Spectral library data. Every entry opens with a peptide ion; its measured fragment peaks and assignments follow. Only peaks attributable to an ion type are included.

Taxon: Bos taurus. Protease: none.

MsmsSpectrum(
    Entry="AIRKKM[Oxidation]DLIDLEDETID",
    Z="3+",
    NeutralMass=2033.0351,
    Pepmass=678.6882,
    mz=[102.055,134.045,187.144,215.138,229.118,245.077,247.128,543.329,770.906,1200.671,1313.763,1442.799,1557.825,1686.870,1723.925,1769.905,1787.912,1901.006],
    intensity=[2,2,2,2,1,2,7,2,1,3,5,18,35,44,12,83,100,6],
    label=["imm(E)","y1","int(TI-CO)","int(TI)","y2-H2O","int(ED)","y2","b9 2+","b13-NH3 2+","b10","b11","b12","b13","b14","b15-CH4SO","b15-H2O","b15","b16"]
)
P(correct): 0.99